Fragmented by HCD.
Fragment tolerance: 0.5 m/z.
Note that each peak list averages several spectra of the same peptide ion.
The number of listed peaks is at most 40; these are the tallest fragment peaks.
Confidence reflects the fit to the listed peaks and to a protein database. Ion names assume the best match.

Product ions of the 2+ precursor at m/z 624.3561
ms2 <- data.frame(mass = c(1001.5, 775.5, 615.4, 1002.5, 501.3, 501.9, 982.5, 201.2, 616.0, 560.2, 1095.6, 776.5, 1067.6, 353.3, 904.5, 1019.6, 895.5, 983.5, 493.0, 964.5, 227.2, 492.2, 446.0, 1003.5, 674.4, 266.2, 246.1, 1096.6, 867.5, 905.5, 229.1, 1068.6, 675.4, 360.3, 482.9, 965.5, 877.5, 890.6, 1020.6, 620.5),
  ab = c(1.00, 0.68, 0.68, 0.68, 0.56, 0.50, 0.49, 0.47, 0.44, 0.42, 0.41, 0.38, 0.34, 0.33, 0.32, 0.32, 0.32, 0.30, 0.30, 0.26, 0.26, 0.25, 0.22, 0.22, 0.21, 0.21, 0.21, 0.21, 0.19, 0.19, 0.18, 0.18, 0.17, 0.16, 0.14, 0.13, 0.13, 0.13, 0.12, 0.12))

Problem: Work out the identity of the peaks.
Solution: y(2) at 266.2 | y(3) at 353.3 | y(6) at 620.5 | y(8) at 890.6 | y(8)++ at 446.0 | y(9) at 1019.6 | y(10)++ at 560.2 | b(2) at 229.1 | b(8) at 895.5 | b(9) at 982.5 | b(8)-H2O at 877.5 | b(9)-H2O at 964.5 | a(2) at 201.2 | a(8) at 867.5 | p-H2O++ at 615.4 | b(9) iso1 at 983.5 | y(9) iso1 at 1020.6

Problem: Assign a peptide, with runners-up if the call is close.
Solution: EVENRPAVSL(+6)K
Probability correct: 99%